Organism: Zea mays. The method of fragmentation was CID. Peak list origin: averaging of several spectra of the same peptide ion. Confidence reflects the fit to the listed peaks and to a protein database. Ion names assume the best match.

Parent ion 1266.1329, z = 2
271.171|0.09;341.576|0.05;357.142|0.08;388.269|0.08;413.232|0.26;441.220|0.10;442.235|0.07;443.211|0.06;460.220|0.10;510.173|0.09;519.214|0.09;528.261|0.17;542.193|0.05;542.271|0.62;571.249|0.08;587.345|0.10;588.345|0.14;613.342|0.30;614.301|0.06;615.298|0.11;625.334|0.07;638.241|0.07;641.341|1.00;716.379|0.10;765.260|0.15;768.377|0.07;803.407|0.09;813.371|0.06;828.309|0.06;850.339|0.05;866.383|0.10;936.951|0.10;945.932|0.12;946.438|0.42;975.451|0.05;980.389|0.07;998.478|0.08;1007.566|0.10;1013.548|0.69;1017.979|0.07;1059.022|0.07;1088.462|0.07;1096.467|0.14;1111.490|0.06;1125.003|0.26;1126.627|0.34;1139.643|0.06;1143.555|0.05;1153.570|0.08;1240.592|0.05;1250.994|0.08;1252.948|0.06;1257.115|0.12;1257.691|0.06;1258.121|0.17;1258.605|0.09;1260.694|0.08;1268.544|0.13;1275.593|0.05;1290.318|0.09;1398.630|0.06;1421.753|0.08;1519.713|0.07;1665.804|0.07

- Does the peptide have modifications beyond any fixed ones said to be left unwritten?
  Nope.

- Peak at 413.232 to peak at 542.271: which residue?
  The gap equals 129.039 and corresponds to glutamate (E), which has a residue mass of 129.043.

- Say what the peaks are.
  271.17  y2-NH3
413.23  b4
542.27  b5
587.35  y5
613.34  a6
641.34  b6
716.38  y6
765.26  PEEDYM internal
768.38  y13++
803.41  y7
936.95  y16-H2O++
945.93  y16++
1013.55  y9
1111.49  b10
1126.63  y10
1257.12  precursor-H2O++
1257.69  y11

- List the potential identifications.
  1) LAVEEVPEEDYMLPLSEAEVIR: 99%

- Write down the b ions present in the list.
  b4, b5, b6 and b10.